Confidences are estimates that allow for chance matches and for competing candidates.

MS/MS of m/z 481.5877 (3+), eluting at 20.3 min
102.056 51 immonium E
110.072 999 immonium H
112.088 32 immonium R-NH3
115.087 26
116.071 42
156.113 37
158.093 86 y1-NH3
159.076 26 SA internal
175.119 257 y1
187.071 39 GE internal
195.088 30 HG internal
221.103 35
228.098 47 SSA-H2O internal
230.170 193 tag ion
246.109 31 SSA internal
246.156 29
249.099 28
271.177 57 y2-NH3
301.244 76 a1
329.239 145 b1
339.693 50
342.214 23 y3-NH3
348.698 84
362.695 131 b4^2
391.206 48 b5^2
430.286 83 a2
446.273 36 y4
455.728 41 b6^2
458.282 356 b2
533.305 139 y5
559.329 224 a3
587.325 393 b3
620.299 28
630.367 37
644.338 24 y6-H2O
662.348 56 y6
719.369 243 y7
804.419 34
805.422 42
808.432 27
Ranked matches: {"(tmt)-VEEHGESSALR": "very high, 99%"}
Chemical formula: C57[13C]4H100N17[15N]O22 | Theoretical neutral mass: 1441.7364 Da | Matched intensity: 89% | From protein: Obscurin (Obscn, A2AAJ9) | Residues: 159-169 | Taxon: Mus musculus | Order not fixed by the main ion series: S8-L10

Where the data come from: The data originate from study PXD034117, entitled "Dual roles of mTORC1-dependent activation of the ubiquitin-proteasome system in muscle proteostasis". The analysed material came from Mus musculus. Experimental condition: material: skeletal muscle. Cleavage enzyme: trypsin. Instrument: Q Exactive HF.